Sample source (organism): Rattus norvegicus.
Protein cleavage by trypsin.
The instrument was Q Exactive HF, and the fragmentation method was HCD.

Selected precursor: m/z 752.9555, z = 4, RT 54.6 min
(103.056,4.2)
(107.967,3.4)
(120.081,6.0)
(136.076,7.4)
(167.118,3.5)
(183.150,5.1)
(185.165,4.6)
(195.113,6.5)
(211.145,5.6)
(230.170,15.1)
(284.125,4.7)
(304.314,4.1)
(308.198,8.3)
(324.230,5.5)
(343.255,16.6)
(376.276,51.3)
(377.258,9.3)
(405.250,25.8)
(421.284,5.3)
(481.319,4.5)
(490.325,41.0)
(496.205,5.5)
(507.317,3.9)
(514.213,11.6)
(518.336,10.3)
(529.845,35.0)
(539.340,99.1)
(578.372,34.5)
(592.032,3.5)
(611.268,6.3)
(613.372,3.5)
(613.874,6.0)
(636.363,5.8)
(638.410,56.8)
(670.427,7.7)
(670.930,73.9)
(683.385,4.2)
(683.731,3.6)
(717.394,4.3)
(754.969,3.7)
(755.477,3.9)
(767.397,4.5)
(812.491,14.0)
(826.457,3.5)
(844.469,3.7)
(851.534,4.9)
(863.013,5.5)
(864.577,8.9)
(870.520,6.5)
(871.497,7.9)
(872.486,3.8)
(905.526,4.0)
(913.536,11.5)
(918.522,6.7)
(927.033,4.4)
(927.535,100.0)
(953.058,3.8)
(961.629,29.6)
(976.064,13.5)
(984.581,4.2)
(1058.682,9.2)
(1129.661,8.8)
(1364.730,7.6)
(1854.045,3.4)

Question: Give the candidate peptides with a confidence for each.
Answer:
1. (tmt)-LFPPWIK(tmt)PADTEPPPLLVYK(tmt) - 99%

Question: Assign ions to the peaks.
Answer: 120.081 -> imm(F), 136.076 -> imm(Y), 167.118 -> PP-CO internal, 183.150 -> PL-CO internal, 195.113 -> PP internal, 211.145 -> PL internal, 230.170 -> intact tag, 284.125 -> PAD internal, 308.198 -> PPL internal, 324.230 -> PLL internal, 343.255 -> b1, 376.276 -> y1, 405.250 -> PPPL internal, 421.284 -> PPLL internal, 481.319 -> y6++, 490.325 -> b2, 514.213 -> PADTE internal, 518.336 -> PPPLL internal, 529.845 -> y7++, 539.340 -> y2, 578.372 -> y8++, 611.268 -> PADTEP internal, 638.410 -> y3, 670.930 -> b7++, 754.969 -> b9++, 755.477 -> b9++ isotope, 812.491 -> b10++, 826.457 -> y13-NH3++, 851.534 -> PPWIK(tmt) internal, 863.013 -> b11++, 864.577 -> y5, 918.522 -> b12-H2O++, 927.535 -> b12++, 961.629 -> y6, 976.064 -> b13++, 1058.682 -> y7, 1129.661 -> b16++, 1854.045 -> b12

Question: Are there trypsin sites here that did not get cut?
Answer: Zero.

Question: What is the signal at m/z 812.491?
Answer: m/z 812.491 is labelled b10++, which refers to the first 10 residues (LFPPWIKPAD), charge 2+.

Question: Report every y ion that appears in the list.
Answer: y1, y2, y3, y5, y6, y7 and y8.